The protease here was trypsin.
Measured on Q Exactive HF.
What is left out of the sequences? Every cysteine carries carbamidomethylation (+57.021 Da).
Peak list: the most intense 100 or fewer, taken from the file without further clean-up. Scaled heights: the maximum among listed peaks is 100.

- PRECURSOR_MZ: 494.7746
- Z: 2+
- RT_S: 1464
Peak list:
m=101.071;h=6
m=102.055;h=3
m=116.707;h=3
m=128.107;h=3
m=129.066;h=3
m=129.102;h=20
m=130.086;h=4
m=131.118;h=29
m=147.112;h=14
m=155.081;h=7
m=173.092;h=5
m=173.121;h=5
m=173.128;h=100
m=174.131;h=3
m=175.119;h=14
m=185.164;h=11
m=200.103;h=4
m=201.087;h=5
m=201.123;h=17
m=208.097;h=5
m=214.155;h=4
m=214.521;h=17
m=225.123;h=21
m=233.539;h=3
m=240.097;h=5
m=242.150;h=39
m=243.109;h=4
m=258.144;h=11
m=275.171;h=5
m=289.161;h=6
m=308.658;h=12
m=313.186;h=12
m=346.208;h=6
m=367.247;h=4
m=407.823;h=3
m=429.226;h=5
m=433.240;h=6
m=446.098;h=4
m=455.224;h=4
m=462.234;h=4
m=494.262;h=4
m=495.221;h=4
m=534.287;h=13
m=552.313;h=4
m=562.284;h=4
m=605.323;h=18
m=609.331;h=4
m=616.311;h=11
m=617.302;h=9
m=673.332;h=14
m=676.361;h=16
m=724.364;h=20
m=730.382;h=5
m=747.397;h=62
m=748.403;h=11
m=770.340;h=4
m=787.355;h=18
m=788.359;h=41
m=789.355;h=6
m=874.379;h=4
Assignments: y1 at 147.112, y2 at 275.171, y3 at 346.208, y4 at 433.240, y5 at 534.287, y6 at 605.323, y7 at 676.361, y8 at 747.397, b2 at 242.150, b3 at 313.186, y1-H2O at 129.102, y1-NH3 at 130.086, y2-NH3 at 258.144, y9-H2O++ at 429.226, b2-NH3 at 225.123, a2 at 214.155, immonium Q at 101.071, y8 M+1 at 748.403
Peptide candidates: {"LQAAATSAQK": "99%"}
Modified residues: none
Chemical formula: C41H73N13O15
Monoisotopic mass: 987.5349 Da
Mass error: -0.3 ppm
Matched intensity: 38%
Order not shown by the fragments: L1-Q2